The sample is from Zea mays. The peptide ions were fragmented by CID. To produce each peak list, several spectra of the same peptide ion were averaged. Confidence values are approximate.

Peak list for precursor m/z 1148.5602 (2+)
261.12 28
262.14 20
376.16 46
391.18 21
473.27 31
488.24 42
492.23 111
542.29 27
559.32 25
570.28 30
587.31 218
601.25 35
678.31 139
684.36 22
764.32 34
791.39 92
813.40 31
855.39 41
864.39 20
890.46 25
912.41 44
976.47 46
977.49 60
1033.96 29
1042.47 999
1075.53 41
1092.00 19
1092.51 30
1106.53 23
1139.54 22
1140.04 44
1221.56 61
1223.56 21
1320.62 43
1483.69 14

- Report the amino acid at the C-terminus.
  The residue is arginine (R).

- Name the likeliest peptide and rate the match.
  LVPYNPEYVDESVLWTESR
Reliability: 0.99

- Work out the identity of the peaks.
  1042.47,y17++
587.31,b5+
678.31,y5+
492.23,y4+
791.39,y6+
1221.56,y10+
977.49,y8+
976.47,b8+
1140.04,prec-NH3++
912.41,y15++
1320.62,y11+
1075.53,b9+
855.39,y14++
601.25,internal-PYNPE
764.32,internal-PYNPEY
473.27,b4+
813.40,b7+
1092.51,y18++ isotope
570.28,b5-NH3+
1033.96,y17-NH3++
261.12,internal-PY
890.46,y7+
559.32,a5+
1106.53,y9+
1139.54,prec-H2O++
684.36,b6+
391.18,y3+
262.14,y2+
1092.00,y18++
1483.69,y12+

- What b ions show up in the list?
  b4, b5, b6, b7, b8 and b9.

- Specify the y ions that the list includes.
  y2, y3, y4, y5, y6, y7, y8, y9, y10, y11, y12, y14, y15, y17 and y18.

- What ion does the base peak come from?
  That's y17++ at m/z 1042.47, in other words the last 17 residues (PYNPEYVDESVLWTESR), charge 2+.

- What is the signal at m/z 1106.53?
  m/z 1106.53: y9+, the last 9 residues (ESVLWTESR), charge 1+.